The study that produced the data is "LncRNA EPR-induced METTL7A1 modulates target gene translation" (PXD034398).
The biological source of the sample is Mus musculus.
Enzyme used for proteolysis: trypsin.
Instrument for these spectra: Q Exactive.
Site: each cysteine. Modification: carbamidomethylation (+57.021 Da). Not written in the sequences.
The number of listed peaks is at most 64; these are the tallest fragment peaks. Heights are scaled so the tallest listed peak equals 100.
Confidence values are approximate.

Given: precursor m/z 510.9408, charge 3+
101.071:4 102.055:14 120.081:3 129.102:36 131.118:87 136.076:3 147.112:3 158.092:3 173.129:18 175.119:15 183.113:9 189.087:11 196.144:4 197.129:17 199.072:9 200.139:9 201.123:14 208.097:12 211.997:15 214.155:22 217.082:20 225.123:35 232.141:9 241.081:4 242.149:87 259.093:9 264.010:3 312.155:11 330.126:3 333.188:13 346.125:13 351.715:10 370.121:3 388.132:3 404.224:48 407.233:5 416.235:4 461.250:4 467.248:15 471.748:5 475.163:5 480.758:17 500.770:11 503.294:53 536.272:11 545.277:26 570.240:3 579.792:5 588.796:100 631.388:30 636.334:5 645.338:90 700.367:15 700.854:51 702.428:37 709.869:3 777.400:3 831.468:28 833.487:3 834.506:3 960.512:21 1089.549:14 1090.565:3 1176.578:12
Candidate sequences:
#1 LQLSEEEAKVATGR 0.99
Modifications: none; Mass error: -2.8 ppm; Matched intensity: 78%; Cleavages seen: 12 of 13; Source protein: Unconventional myosin-Va (Myo5a, Q99104); Species: Mus musculus; Precursor neutral mass: 1529.801 Da
Annotated peaks: 175.119 [y1 +R]; 232.141 [y2 +G]; 333.188 [y3 +T]; 404.224 [y4 +A]; 503.294 [y5 +V]; 631.388 [y6 +K]; 702.428 [y7 +A]; 351.715 [y7(2+)]; 831.468 [y8 +E]; 416.235 [y8(2+)]; 960.512 [y9 +E]; 480.758 [y9(2+)]; 1089.549 [y10 +E]; 545.277 [y10(2+)]; 1176.578 [y11 +S]; 588.796 [y11(2+)]; 645.338 [y12(2+) +L]; 242.149 [b2 +LQ]; 158.092 [y1-NH3]; 407.233 [y8-H2O(2+)]; 471.748 [y9-H2O(2+)]; 536.272 [y10-H2O(2+)]; 579.792 [y11-H2O(2+)]; 636.334 [y12-H2O(2+)]; 700.367 [y13-H2O(2+)]; 700.854 [y13-NH3(2+)]; 225.123 [b2-NH3]; 214.155 [a2]; 173.129 [int(LS-CO)]; 183.113 [int(LS-H2O)]; 189.087 [int(SE-CO)]; 199.072 [int(SE-H2O)]; 200.139 [int(AK)]; 201.123 [int(LS)]; 217.082 [int(SE)]; 241.081 [int(EE-H2O)]; 259.093 [int(EE)]; 346.125 [int(SEE)]; 388.132 [int(EEE)]; 101.071 [Q immonium]; 102.055 [E immonium]